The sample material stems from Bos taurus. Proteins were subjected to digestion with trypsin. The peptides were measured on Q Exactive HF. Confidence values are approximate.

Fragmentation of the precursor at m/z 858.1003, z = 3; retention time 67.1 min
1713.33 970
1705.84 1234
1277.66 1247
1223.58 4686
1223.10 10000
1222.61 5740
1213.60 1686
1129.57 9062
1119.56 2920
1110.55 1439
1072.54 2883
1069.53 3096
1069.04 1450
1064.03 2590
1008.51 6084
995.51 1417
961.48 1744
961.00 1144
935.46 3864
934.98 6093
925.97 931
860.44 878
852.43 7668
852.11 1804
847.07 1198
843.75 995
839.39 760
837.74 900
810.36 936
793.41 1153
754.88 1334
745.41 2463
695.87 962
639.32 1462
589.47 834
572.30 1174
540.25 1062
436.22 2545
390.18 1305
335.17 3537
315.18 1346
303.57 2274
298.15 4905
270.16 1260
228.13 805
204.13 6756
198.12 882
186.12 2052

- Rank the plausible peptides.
  KWNQFYSEVLGRPTTLSETMGK, probability 99%

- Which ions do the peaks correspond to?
  y20 2+	1129.57
parent-NH3 3+	852.43
y2	204.13
y17 2+	934.98
y18 2+	1008.51
y21 2+	1222.61
b2-NH3	298.15
y3	335.17
b19 2+	1119.56
y19 2+	1072.54
y19-NH3 2+	1064.03
y4	436.22
y14 2+	745.41
y2-H2O	186.12
parent-H2O 3+	852.11
b21 2+	1213.60
y12 2+	639.32
b18 2+	1069.04
b19-H2O 2+	1110.55
b17-H2O 2+	995.51
b2	315.18
b12 2+	754.88
internal NQF	390.18
y12	1277.66
b16 2+	961.00
b4-NH3	540.25
y13 2+	695.87
y17-H2O 2+	925.97